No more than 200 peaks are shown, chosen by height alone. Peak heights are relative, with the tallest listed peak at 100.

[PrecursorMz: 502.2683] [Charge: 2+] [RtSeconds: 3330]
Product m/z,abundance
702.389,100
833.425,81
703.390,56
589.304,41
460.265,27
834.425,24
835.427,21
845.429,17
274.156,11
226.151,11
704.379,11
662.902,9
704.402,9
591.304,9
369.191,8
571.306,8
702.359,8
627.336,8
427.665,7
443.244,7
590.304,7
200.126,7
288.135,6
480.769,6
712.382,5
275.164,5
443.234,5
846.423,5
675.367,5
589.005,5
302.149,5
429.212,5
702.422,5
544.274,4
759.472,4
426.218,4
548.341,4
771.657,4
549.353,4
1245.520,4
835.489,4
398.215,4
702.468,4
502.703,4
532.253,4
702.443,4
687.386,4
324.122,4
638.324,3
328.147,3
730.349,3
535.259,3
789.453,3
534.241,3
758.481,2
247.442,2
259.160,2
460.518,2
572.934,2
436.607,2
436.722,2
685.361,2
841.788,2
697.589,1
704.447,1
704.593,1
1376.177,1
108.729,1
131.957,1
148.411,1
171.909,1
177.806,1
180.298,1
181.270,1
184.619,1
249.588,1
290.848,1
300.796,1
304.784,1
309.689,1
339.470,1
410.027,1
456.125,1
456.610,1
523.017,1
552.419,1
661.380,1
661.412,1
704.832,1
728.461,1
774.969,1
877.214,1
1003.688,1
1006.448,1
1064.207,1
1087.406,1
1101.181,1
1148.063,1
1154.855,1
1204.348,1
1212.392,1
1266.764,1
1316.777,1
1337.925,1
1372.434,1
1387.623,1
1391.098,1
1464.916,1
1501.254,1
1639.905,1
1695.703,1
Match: [Carbamidomethyl]-LMLEWVR
Probability correct: 85%
Mods: carbamidomethylation on the N-terminus; Chemical formula: C46H74N12O11S; Calculated monoisotopic mass: 1002.5321 Da; Precursor mass error: -10.0 ppm; Organism: Homo sapiens; Residues whose order the peaks leave open: V6-R7
Marked peaks: 274.156 [a2], 302.149 [b2], 443.244 [y3-NH3], 460.265 [y3], 544.274 [b4], 589.304 [y4], 590.304 [y4 iso1], 685.361 [y5-NH3], 702.359 [a5], 702.389 [y5], 730.349 [b5], 833.425 [y6], 834.425 [y6 iso1], 835.427 [y6 iso2]

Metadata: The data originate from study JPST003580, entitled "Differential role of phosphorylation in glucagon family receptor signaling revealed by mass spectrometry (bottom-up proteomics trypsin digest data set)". The biological material was derived from Homo sapiens. Sample conditions: strain: FreeStyle 293-F; material: cells; treatment: vehicle (DMSO); time: 10 min. The proteins were cleaved with trypsin.